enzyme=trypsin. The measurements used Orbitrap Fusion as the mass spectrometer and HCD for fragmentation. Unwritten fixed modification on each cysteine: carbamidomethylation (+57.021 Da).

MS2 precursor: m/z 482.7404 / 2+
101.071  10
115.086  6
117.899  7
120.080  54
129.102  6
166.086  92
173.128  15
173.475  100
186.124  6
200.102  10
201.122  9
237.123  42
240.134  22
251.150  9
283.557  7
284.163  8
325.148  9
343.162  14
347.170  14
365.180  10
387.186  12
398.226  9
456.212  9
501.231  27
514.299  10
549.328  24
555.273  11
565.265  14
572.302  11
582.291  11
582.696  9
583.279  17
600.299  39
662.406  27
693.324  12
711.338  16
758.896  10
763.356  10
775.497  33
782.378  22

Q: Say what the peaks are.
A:
101.07,Imm-Q
120.08,Imm-F
166.09,y1
200.10,QA internal
237.12,y2
240.13,b3-H2O
325.15,VEN-H2O internal
343.16,VEN internal
347.17,y3-H2O
365.18,y3
387.19,b4
501.23,b5
572.30,a6
582.29,b6-H2O
583.28,b6-NH3
600.30,b6
711.34,b7-NH3

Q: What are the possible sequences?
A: {"ASVENVQAF": "99%"}

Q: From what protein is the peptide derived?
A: 40S ribosomal protein S24 (rps24b, B6JVQ3), residues 50 to 58.

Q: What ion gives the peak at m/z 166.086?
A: It is y1 at m/z 166.086: the last residue (F), charge 1+.

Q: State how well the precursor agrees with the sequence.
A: Theory gives m/z 482.7404; the error is then +0.1 ppm.

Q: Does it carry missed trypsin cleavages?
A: No missed sites.